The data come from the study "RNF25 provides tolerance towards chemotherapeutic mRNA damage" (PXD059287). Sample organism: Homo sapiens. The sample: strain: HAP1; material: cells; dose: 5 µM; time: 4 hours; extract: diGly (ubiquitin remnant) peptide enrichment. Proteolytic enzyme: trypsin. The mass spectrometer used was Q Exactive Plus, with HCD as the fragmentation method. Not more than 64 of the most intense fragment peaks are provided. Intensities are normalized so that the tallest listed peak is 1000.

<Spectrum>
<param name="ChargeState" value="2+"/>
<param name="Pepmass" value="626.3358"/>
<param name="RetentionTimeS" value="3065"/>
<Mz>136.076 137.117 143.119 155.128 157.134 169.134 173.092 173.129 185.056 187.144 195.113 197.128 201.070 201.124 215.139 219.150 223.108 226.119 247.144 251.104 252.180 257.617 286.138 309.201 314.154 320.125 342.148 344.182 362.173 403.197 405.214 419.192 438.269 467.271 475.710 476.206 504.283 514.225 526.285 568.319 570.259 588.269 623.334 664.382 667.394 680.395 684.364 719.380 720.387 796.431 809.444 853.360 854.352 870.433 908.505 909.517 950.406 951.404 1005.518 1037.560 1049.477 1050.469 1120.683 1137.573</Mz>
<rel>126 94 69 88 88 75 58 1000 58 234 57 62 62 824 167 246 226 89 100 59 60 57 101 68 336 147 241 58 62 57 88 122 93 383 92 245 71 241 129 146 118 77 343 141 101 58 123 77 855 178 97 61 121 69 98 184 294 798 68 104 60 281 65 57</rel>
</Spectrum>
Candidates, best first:
1) VFDGIPPPYDK[+4.0251] | almost certain, 99%
PTMs: a SILAC label on K11
Calculated monoisotopic mass: 1250.6485 Da
Bond coverage: 6 of 10
Observed mass: 1250.657 Da
Residues whose order the peaks leave open: V1-F2, P8-K11
Explained peaks:
136.076 imm. Y
219.150 a2
247.144 b2
362.173 b3
419.192 b4
526.285 y4
623.334 y5
720.387 y6
1005.518 y9